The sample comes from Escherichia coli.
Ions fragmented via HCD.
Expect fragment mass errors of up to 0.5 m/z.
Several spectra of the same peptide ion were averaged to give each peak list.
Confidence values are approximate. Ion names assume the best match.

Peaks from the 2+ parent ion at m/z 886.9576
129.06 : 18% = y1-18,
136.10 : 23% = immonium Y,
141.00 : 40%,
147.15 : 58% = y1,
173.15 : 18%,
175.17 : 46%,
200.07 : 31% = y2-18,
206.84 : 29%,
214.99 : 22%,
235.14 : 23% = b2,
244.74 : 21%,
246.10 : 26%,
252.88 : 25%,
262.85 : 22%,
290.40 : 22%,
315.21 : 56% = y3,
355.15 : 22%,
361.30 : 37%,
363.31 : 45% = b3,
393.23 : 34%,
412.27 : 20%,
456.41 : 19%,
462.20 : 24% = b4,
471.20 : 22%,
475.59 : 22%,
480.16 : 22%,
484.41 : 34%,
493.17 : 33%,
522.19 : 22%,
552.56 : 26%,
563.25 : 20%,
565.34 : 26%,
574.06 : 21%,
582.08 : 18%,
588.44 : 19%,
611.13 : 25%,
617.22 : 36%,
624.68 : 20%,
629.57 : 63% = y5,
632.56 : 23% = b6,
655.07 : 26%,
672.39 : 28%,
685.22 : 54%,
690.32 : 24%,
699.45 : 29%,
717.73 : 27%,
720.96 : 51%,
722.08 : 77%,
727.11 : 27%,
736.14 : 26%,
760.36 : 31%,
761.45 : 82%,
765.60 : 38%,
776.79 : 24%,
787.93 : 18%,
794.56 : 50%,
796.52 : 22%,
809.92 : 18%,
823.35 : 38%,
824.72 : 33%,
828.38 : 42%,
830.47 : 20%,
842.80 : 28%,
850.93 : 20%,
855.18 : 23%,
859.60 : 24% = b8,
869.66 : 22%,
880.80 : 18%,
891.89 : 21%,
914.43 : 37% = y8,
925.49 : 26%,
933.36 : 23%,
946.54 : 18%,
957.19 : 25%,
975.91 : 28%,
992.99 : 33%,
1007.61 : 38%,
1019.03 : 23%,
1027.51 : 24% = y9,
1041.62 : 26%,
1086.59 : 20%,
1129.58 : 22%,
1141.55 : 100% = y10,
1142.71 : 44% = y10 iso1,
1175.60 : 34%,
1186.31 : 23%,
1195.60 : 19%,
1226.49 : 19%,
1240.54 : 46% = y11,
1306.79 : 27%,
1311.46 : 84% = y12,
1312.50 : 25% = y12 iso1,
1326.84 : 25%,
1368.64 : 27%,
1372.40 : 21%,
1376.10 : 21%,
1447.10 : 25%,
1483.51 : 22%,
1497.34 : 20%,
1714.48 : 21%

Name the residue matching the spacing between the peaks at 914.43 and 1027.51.
The residue mass of leucine or isoleucine (L/I) is 113.08, which matches the gap of 113.08.

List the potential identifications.
AYQVAVNLNGNWQPAK - very strong, 99%

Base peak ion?
It is y10 at m/z 1141.55: the last 10 residues (NLNGNWQPAK), charge 1+.

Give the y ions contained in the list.
y1, y3, y5, y8, y9, y10, y11 and y12.